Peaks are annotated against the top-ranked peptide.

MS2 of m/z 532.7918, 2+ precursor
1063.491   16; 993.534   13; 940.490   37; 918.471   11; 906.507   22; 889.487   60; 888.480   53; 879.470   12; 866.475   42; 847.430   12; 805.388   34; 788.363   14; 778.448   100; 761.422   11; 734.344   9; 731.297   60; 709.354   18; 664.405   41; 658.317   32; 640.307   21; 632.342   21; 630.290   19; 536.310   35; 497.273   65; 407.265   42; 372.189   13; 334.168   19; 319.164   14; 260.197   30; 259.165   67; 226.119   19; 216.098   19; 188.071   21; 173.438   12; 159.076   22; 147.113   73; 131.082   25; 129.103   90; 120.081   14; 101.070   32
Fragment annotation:
147.113	y1
260.197	y2
407.265	y3
536.310	y4
664.405	y5
778.448	y6
906.507	y7
993.534	y8
497.273	y8^2
159.076	b2
658.317	b6
805.388	b7
918.471	b8
129.103	y1-H2O
761.422	y6-NH3
889.487	y7-NH3
640.307	b6-H2O
788.363	b7-NH3
131.082	a2
216.098	int SQ
372.189	int NKE
101.070	immonium Q
120.081	immonium F
Proposed sequence: ASQNKEFLK [near certain]
Modified residues: none; Calculated monoisotopic mass: 1063.5662 Da; Cleavages seen: 8 of 8; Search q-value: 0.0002; From protein: Angiomotin-like protein 1 (AMOTL1, Q8IY63); Taxon: Homo sapiens; Residues whose order the peaks leave open: none

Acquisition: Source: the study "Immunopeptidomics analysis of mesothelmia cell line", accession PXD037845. This one is from Homo sapiens. These peptides were analyzed without prior protease digestion. The mass spectrometer used for acquisition was Orbitrap Fusion.